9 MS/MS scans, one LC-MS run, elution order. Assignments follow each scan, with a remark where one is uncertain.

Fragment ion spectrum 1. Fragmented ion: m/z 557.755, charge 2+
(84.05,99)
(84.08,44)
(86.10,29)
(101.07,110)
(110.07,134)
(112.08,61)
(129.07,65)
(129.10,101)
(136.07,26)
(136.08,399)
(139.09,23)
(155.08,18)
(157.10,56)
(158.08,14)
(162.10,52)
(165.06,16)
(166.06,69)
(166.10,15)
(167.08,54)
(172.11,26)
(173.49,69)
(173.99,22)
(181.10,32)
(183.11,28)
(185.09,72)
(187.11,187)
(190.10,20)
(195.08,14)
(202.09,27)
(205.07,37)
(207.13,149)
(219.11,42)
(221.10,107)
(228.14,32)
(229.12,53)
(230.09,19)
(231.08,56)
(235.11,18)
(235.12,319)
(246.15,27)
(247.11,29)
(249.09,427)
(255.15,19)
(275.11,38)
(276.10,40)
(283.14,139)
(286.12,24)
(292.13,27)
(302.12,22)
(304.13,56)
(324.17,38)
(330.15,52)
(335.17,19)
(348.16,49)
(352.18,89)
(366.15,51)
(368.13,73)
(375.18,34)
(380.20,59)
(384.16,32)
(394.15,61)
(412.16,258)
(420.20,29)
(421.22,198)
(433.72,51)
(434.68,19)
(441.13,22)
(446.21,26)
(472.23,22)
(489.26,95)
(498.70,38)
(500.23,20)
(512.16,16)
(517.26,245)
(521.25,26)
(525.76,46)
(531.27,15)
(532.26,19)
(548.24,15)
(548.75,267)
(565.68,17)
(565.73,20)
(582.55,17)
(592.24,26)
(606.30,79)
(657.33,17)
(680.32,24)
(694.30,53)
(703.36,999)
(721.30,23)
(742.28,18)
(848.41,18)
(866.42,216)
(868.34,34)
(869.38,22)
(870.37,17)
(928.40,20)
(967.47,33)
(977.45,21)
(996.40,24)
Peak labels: y2+ (187.11); y3+ (324.17); y4+ (421.22); y6+ (606.30); y7+ (703.36); y7++ (352.18); y8+ (866.42); y8++ (433.72); y9+ (967.47); b2+ (249.09); b3+ (412.16); b6+ (694.30); b8+ (928.40); y5-NH3+ (532.26); b2-CH4SO+ (185.09); b2-H2O+ (231.08); b3-CH4SO+ (348.16); b3-H2O+ (394.15); a2+ (221.10); a3+ (384.16); prec-CH4SO++ (525.76); prec-H2O++ (548.75); int. PG (155.08); int. PH-CO (207.13); int. PH (235.12); int. PGQ (283.14); int. PGQP (380.20); int. GQPH (420.20); int. YPGQ (446.21); int. PGQPH (517.26); immonium Q-NH3 (84.05); immonium Q (101.07); immonium H (110.07); immonium Y (136.08)
Sequences that fit:
1. M(ox)TYPGQPHPA, 95%
Calculated mass: 1113.4913 Da
Matched intensity: 70%
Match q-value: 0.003
From protein: Transcription factor HES-1 (HES1, Q14469)
Stretches of unproven order: G5-Q6, P9-A10

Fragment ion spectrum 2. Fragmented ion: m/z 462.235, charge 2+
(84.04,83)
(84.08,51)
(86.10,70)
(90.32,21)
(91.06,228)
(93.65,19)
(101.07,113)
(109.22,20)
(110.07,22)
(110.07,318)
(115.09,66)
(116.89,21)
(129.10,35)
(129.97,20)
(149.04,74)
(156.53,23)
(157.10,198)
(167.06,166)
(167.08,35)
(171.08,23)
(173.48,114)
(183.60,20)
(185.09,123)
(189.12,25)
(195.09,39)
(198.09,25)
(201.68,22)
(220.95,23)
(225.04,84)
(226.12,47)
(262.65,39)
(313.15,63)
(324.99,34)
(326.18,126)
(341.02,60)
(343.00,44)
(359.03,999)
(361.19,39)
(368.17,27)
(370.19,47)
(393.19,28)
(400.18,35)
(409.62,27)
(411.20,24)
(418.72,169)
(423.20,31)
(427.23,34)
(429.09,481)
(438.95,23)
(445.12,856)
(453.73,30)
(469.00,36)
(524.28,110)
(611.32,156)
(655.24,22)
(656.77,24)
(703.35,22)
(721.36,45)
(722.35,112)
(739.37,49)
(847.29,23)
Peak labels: y2+ (189.12); y3+ (326.18); y4+ (427.23); y5+ (524.28); y5++ (262.65); y6+ (611.32); y7+ (739.37); y7++ (370.19); y8++ (418.72); b2+ (185.09); b3+ (313.15); b4+ (400.18); b7++ (368.17); y7-H2O+ (721.36); y7-NH3+ (722.35); y7-H2O++ (361.19); b2-H2O+ (167.08); a2+ (157.10); int. PTHG (393.19); int. SPTH (423.20); immonium Q-NH3 (84.04); immonium L/I (86.10); immonium Q (101.07); immonium H (110.07)
Sequences that fit:
1. SPQSPTHGL, 98%
Calculated mass: 922.4508 Da
Matched intensity: 35%
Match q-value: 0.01
From protein: Protein fuzzy homolog (FUZ, Q9BT04)
Stretches of unproven order: G8-L9

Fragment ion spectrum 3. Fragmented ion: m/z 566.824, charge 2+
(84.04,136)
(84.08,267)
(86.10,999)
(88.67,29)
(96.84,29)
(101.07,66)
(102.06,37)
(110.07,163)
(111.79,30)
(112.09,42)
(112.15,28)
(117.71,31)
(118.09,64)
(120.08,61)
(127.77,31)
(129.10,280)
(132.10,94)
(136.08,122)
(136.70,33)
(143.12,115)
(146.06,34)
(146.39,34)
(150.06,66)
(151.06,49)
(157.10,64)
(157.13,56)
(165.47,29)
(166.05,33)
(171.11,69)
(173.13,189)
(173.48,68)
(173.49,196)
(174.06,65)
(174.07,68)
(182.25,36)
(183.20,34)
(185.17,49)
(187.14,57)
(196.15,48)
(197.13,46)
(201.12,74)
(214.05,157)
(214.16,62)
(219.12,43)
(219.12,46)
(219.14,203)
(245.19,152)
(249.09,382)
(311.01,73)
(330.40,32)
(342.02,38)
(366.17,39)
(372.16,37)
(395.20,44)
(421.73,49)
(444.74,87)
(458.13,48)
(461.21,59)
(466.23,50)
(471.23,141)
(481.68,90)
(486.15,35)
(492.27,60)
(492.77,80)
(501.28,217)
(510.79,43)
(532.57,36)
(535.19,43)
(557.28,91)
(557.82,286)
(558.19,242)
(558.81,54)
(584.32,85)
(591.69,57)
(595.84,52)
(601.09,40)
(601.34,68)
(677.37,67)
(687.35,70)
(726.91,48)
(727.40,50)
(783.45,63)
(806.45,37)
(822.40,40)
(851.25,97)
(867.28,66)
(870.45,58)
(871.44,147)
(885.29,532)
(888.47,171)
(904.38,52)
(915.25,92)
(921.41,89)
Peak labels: none made
Sequences that fit: unassigned

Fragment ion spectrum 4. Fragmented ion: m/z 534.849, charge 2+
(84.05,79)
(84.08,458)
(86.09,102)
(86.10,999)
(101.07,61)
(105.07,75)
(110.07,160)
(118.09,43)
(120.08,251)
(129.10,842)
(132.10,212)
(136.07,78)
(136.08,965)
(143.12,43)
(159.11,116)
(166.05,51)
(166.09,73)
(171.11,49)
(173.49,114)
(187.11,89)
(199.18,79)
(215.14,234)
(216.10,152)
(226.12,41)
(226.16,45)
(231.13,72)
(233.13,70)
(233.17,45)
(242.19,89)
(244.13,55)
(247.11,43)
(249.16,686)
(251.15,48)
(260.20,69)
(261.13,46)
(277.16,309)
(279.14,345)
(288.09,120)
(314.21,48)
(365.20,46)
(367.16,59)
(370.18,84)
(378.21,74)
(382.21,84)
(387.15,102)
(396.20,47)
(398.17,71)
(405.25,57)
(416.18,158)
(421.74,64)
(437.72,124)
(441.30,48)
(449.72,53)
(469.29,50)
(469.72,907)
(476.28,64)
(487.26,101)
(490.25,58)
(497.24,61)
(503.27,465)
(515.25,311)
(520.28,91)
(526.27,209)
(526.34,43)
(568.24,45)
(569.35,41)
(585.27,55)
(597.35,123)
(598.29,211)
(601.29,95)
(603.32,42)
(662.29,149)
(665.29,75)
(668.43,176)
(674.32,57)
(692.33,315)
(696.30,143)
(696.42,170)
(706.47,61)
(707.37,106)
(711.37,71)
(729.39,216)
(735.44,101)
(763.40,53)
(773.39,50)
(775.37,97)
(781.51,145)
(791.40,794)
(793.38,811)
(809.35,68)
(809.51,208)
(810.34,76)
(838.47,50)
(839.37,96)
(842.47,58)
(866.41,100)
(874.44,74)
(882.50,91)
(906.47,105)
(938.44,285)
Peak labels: y1+ (132.10); y2+ (260.20); b4+ (469.29); b5+ (597.35); b6+ (696.42); b7+ (809.51); b7++ (405.25); y2-H2O+ (242.19); a4+ (441.30); a5+ (569.35); a6+ (668.43); a7+ (781.51); prec-NH3++ (526.34); immonium Q-NH3 (84.05); immonium K-NH3 (84.08); immonium L/I (86.10); immonium Q (101.07)
Sequences that fit:
1. RLQAQVLKL, 55%
Likely also present: YLKDGDVM(ox)L [z=2] - b2+ (277.16); y2+ (279.14); y3+ (378.21); b4+ (520.28); y6+ (665.29); b6+ (692.33); b7+ (791.40); y7+ (793.38); y8+ (906.47); b8+ (938.44)

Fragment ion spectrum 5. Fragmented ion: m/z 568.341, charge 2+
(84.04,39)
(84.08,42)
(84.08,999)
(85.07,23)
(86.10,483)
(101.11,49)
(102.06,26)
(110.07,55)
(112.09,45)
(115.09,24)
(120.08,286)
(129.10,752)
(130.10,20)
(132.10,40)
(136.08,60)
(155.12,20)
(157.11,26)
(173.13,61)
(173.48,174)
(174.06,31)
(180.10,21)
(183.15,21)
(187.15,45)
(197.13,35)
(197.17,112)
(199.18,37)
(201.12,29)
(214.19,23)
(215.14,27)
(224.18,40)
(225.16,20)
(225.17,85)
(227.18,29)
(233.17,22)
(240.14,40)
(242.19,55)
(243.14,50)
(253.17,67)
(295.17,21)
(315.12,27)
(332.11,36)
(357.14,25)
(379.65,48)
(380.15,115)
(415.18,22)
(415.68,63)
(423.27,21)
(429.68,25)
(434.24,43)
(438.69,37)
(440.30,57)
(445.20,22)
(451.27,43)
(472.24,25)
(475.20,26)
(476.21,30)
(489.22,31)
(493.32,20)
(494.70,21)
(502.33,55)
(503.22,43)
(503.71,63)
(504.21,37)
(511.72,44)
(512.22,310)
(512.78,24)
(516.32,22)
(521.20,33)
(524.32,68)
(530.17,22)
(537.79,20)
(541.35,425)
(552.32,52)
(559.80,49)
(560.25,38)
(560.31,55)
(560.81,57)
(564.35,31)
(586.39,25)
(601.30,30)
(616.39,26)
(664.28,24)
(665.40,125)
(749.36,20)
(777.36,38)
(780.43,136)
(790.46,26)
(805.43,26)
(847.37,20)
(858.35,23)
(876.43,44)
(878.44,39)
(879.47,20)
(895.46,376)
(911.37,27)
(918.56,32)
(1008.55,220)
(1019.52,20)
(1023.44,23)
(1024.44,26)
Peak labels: none made
Sequences that fit: no peptide assigned

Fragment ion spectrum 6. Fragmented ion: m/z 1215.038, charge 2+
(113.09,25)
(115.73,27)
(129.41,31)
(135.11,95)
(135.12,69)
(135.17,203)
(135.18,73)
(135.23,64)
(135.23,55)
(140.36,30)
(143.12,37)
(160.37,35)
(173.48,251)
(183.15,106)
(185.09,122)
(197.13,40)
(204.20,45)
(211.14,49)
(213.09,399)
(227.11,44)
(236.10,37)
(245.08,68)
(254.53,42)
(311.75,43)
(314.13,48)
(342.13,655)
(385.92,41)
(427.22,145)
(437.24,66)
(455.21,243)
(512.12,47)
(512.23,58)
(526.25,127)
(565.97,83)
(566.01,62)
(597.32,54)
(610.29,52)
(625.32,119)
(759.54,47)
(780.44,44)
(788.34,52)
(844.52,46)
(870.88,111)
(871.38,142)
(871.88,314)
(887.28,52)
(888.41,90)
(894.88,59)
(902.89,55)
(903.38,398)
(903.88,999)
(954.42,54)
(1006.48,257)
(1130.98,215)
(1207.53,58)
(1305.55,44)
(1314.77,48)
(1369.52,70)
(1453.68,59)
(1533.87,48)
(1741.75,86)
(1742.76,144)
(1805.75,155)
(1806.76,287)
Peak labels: none made
Sequences that fit: none found

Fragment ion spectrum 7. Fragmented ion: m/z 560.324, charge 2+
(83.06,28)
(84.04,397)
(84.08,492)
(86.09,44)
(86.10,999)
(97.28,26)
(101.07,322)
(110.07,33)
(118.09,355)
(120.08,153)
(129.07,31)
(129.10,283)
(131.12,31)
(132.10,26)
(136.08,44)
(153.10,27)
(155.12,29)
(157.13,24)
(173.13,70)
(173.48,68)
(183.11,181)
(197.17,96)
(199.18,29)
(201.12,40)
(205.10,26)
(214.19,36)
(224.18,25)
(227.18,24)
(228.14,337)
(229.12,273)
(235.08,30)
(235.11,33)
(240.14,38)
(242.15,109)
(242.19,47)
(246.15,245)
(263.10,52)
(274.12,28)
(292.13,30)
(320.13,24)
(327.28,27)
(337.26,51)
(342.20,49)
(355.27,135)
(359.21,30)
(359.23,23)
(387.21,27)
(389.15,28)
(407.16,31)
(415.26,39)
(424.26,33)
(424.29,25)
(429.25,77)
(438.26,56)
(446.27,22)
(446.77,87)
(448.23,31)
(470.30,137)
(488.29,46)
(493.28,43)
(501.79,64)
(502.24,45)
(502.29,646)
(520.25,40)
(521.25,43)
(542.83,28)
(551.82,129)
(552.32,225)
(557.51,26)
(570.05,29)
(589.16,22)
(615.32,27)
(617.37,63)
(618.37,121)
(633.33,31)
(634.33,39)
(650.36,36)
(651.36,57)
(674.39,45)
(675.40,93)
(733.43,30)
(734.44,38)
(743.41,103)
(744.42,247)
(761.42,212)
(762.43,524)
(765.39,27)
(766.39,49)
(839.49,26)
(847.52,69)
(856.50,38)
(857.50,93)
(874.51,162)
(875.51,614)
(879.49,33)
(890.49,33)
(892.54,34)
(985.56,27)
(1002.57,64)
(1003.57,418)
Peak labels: none made
Sequences that fit: unassigned

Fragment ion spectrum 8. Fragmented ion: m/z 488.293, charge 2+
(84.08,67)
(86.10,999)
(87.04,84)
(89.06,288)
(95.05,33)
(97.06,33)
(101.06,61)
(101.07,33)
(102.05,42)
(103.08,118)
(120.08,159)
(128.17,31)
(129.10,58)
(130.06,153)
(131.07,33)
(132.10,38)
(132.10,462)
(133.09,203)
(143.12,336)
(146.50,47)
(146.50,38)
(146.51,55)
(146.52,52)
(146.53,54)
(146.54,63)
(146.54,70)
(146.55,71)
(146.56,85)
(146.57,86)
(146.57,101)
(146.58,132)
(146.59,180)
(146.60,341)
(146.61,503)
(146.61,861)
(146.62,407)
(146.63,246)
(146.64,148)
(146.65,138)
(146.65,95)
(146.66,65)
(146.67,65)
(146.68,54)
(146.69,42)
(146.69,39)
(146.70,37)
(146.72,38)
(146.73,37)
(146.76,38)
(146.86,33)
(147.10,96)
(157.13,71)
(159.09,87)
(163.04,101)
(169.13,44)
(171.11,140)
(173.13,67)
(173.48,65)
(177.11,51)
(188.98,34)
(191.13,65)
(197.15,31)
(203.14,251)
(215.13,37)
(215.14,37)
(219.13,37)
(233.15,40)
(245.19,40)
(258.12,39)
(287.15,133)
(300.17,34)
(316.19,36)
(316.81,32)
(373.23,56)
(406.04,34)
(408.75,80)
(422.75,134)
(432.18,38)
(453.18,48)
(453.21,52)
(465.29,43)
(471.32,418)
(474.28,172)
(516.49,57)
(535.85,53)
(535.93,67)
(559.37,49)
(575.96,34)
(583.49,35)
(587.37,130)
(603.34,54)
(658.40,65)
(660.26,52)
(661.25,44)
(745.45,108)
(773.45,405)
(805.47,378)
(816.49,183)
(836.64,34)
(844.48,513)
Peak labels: y1+ (132.10); y2+ (203.14); y5+ (658.40); y6+ (805.47); b2+ (171.11); b4+ (474.28); b5+ (587.37); b6+ (773.45); b7+ (844.48); b7++ (422.75); b3-H2O+ (300.17); a2+ (143.12); a5+ (559.37); a6+ (745.45); a7+ (816.49); int. FRLW (603.34); immonium L/I (86.10); immonium F (120.08); immonium W (159.09)
Sequences that fit:
1. GLFRLWAL, 90%
Calculated mass: 974.5702 Da
Matched intensity: 38%
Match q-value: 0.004
From protein: DNA polymerase epsilon catalytic subunit A (POLE, Q07864)
Stretches of unproven order: G1-L2

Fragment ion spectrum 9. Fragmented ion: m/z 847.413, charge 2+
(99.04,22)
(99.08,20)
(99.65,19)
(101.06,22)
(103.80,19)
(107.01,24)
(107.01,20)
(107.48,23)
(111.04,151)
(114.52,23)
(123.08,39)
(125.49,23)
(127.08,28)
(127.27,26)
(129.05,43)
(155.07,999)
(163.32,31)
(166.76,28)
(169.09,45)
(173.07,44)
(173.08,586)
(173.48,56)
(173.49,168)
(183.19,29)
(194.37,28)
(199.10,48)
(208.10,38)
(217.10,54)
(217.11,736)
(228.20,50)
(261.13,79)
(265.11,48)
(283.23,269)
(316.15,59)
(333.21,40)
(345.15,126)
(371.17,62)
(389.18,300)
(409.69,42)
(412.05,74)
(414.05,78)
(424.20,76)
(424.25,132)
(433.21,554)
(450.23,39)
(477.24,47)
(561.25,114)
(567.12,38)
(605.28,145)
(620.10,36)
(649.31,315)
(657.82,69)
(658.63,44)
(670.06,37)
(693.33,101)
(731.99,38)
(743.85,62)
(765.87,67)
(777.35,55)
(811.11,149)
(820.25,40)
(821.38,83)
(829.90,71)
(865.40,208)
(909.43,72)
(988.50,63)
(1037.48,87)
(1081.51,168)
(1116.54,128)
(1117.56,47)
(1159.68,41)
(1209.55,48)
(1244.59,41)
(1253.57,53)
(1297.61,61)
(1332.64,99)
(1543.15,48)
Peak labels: none made
Sequences that fit: no confident match

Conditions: Source species: Homo sapiens. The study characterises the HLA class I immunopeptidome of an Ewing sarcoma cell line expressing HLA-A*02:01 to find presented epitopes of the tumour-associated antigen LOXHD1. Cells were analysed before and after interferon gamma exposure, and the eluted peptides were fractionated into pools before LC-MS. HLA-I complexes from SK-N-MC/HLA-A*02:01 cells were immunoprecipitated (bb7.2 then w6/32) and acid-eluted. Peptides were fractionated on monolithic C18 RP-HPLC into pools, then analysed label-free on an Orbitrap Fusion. Sample conditions: run type: fraction series; strain: SK-N-MC expressing HLA-A*02:01; material: cells; health: Ewing sarcoma; treatment: interferon gamma; dose: 100 IU/mL; time: 24 h; extract: HLA class I peptides (bb7.2 immunoprecipitation); fraction: 1. Protease digestion: not performed. Instrument: Orbitrap Fusion, HCD.